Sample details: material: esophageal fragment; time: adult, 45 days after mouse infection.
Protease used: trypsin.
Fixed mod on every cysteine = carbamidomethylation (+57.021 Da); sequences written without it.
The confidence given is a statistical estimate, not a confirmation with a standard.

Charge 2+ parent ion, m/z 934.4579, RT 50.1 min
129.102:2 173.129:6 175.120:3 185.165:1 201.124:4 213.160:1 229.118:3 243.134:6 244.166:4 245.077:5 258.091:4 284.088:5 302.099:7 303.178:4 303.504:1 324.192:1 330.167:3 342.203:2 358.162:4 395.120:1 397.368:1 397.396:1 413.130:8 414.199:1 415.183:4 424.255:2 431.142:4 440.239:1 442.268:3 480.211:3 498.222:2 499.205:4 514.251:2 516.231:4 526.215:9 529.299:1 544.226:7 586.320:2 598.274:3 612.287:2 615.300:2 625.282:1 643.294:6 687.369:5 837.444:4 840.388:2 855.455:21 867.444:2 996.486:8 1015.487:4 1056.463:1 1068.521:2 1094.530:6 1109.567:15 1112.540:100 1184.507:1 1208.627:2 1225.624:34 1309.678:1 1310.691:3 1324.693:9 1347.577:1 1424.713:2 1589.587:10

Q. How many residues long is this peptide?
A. Residues: 18.

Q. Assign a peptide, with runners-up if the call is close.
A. EGDELVLPCPATGSPTPK
Assignment confidence: 99%
Other contenders: none in contention

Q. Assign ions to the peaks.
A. {"129.102": "y1-H2O", "185.165": "int. LV-CO", "213.160": "int. LV", "243.134": "int. EL", "244.166": "y2", "245.077": "int. DE", "258.091": "int. PC", "284.088": "b3-H2O", "302.099": "b3", "324.192": "int. ELV-H2O", "342.203": "int. ELV", "358.162": "int. DEL", "413.130": "b4-H2O", "414.199": "int. PATGS", "415.183": "int. GDEL", "424.255": "y4-H2O", "431.142": "b4", "442.268": "y4", "516.231": "a5", "526.215": "b5-H2O", "529.299": "y5", "544.226": "b5", "586.320": "y6", "615.300": "a6", "625.282": "b6-H2O", "643.294": "b6", "687.369": "y7", "837.444": "y9-H2O", "855.455": "y9", "1015.487": "y10", "1094.530": "y11-H2O", "1112.540": "y11", "1225.624": "y12", "1324.693": "y13"}
Likely interfering peptide: TVELDTVLEEQAVQHR, 2+, precursor 933.98. Ions: y1 175.120, b2 201.124, b3 330.167, y3 440.239, y7 867.444, y8 996.486, y9 1109.567, y12 1424.713